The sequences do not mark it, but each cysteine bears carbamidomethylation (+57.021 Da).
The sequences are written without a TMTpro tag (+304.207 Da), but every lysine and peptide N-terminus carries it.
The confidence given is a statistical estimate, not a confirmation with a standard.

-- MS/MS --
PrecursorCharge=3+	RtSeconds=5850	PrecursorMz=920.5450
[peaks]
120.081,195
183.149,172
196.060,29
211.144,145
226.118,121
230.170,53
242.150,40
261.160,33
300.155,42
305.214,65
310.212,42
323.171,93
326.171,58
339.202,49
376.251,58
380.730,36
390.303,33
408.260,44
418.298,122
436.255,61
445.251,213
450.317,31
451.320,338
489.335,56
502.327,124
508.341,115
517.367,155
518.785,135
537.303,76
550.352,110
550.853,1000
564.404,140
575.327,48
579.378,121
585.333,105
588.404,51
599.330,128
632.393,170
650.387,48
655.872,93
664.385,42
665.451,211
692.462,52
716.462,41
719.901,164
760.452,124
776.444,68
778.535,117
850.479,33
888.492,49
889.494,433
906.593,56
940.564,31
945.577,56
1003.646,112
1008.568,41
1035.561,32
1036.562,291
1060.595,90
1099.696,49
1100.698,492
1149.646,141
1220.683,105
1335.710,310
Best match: ALVQTQDHLQLFLQQLAGK (90%)
Modified residues: only the fixed ones
Calculated monoisotopic mass: 2758.5991 Da
Error: +5.1 ppm
From protein: ER membrane protein complex subunit 1 (Emc1, A0A8I5ZYA8)
Organism: Rattus norvegicus
Observed mass: 2758.613 Da
Peak assignments:
- 120.081: F immonium
- 242.150: internal LAG
- 305.214: whole tag
- 376.251: b1
- 451.320: y1
- 489.335: b2
- 508.341: y2
- 579.378: y3
- 588.404: b3
- 599.330: b8++
- 655.872: b9++
- 692.462: y4
- 716.462: b4
- 719.901: b10++
- 776.444: b11++
- 945.577: b6
- 1060.595: b7

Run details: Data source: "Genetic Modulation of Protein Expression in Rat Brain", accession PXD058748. Source organism: Rattus norvegicus. Sample details: material: whole brain. The enzyme used for digestion was trypsin. Setup: Orbitrap Fusion, HCD.